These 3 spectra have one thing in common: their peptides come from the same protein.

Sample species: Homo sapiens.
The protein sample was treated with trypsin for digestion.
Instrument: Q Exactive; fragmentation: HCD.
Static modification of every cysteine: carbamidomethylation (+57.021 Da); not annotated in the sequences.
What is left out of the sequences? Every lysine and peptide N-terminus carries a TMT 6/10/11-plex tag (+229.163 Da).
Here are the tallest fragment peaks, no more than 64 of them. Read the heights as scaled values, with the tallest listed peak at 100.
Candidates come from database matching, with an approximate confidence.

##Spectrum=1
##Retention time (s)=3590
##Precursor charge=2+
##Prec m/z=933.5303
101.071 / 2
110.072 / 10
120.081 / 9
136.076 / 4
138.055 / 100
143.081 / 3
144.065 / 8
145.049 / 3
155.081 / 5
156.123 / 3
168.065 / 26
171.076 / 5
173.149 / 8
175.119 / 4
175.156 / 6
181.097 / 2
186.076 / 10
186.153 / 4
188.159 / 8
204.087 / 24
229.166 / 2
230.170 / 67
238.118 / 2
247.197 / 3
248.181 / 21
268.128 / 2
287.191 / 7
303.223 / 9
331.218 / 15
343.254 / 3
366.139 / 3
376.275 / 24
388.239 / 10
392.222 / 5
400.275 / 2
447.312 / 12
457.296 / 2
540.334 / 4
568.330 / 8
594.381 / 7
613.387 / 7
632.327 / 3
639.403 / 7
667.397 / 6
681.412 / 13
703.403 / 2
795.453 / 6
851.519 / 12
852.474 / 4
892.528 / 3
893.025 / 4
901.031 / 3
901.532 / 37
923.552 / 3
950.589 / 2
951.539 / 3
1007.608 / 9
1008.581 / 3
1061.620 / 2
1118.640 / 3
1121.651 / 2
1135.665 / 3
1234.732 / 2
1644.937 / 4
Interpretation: TGPM(ox)VQGVGISFAK 0.90; else TGP(ox)MVQGVGISFAK 0.10
The doubt is over which residue is modified.
Fragment annotation, taking the likeliest candidate: 376.275 y1+, 447.312 y2+, 594.381 y3+, 681.412 y4+, 851.519 y6+, 950.589 y7+, 1007.608 y8+, 1135.665 y9+, 1234.732 y10+, 331.218 b1+, 388.239 b2+, 632.327 b4+, 1118.640 y9-NH3+, 568.330 b4-CH4SO+, 667.397 b5-CH4SO+, 795.453 b6-CH4SO+, 852.474 b7-CH4SO+, 951.539 b8-CH4SO+, 1121.651 b10-CH4SO+, 303.223 a1+, 457.296 a3+, 901.532 parent-CH4SO++, 101.071 Imm-Q, 120.081 Imm-F, 230.170 whole tag

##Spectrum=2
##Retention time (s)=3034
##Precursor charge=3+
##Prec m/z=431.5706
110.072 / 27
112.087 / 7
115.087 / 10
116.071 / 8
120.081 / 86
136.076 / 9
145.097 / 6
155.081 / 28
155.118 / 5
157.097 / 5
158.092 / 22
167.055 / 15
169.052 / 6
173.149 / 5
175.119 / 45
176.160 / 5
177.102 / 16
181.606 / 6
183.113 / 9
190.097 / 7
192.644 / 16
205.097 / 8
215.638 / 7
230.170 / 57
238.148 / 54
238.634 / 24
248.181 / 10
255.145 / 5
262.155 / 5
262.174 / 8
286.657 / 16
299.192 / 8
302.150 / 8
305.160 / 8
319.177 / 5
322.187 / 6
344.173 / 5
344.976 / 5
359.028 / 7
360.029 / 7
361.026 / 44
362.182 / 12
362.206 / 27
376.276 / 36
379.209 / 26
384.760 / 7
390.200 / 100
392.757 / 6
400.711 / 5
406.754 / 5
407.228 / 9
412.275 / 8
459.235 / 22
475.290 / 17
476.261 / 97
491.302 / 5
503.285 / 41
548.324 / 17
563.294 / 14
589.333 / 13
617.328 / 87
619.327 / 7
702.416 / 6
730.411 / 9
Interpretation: CINLSPGFR 0.99
Fragment annotation: 175.119 y1+, 322.187 y2+, 379.209 y3+, 476.261 y4+, 238.634 y4++, 563.294 y5+, 390.200 b1+, 503.285 b2+, 617.328 b3+, 730.411 b4+, 158.092 y1-NH3+, 305.160 y2-NH3+, 362.182 y3-NH3+, 459.235 y4-NH3+, 362.206 a1+, 475.290 a2+, 589.333 a3+, 702.416 a4+, 155.081 PG internal, 177.102 GF-CO internal, 205.097 GF internal, 302.150 PGF internal, 112.087 Imm-R-NH3, 120.081 Imm-F, 230.170 whole tag

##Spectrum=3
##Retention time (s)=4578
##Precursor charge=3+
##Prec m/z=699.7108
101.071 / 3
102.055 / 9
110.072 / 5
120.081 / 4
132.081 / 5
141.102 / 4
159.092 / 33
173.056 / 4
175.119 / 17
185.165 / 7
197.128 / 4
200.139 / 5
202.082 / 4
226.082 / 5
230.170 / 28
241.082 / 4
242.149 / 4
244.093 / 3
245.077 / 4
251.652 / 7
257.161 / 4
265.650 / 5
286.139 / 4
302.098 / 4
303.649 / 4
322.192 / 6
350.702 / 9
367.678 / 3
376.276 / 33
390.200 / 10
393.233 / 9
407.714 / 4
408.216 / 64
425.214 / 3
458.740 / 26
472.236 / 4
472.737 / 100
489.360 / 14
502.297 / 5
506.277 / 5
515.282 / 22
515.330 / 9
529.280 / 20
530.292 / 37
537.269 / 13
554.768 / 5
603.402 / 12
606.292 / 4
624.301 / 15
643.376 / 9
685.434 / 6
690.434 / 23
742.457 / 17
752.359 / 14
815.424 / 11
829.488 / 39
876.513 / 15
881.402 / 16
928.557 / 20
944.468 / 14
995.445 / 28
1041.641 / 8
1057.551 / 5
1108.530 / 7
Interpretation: CFSQENIIWSNLK 0.99
Fragment annotation: 376.276 y1+, 489.360 y2+, 603.402 y3+, 690.434 y4+, 876.513 y5+, 390.200 b1+, 537.269 b2+, 624.301 b3+, 752.359 b4+, 881.402 b5+, 995.445 b6+, 1108.530 b7+, 606.292 b3-H2O+, 101.071 Imm-Q, 102.055 Imm-E, 120.081 Imm-F, 159.092 Imm-W, 230.170 whole tag

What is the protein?
Thrombospondin-4 (THBS4, P35443).

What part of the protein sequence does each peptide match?
CINLSPGFR (341-349), TGPMVQGVGISFAK (358-371), CFSQENIIWSNLK (925-937).

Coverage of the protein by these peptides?
36 of 961 residues; coverage 4%.